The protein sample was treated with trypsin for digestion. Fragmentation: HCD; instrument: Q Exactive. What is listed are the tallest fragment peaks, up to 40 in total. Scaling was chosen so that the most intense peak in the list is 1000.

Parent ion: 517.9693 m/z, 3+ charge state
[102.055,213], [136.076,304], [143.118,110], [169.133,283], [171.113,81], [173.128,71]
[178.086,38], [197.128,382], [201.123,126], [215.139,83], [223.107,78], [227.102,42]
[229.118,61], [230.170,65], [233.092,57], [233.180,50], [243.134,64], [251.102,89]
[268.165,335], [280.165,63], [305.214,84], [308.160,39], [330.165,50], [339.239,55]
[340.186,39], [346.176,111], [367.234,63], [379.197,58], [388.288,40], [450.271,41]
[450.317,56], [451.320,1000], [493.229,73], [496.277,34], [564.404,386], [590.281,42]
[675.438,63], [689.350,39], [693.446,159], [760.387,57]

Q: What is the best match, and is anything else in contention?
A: YSLEPVAVELK(+304.21)
Reliability: high

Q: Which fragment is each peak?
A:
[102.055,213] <E immonium>, [136.076,304] <Y immonium>, [143.118,110] <int. VA-CO>, [169.133,283] <int. PV-CO>, [171.113,81] <int. VA>, [173.128,71] <int. SL-CO>
[178.086,38] <unassigned>, [197.128,382] <int. PV>, [201.123,126] <int. SL>, [215.139,83] <int. LE-CO>, [223.107,78] <a2>, [227.102,42] <int. EP>
[229.118,61] <int. VE>, [230.170,65] <unassigned>, [233.092,57] <b2-H2O>, [233.180,50] <unassigned>, [243.134,64] <int. LE>, [251.102,89] <b2>
[268.165,335] <int. PVA>, [280.165,63] <unassigned>, [305.214,84] <whole tag>, [308.160,39] <unassigned>, [330.165,50] <int. SLE>, [339.239,55] <unassigned>
[340.186,39] <int. LEP>, [346.176,111] <b3-H2O>, [367.234,63] <int. PVAV>, [379.197,58] <unassigned>, [388.288,40] <unassigned>, [450.271,41] <unassigned>
[450.317,56] <unassigned>, [451.320,1000] <y1>, [493.229,73] <b4>, [496.277,34] <int. PVAVE>, [564.404,386] <y2>, [590.281,42] <b5>
[675.438,63] <y3-H2O>, [689.350,39] <b6>, [693.446,159] <y3>, [760.387,57] <b7>

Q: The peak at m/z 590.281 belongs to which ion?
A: m/z 590.281 is b5: the first 5 residues (YSLEP), charge 1+.

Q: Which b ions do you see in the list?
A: b2, b4, b5, b6 and b7.

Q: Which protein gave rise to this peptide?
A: Phosphoglycerate kinase 1 (PGK1, P00558), residues 76 to 86.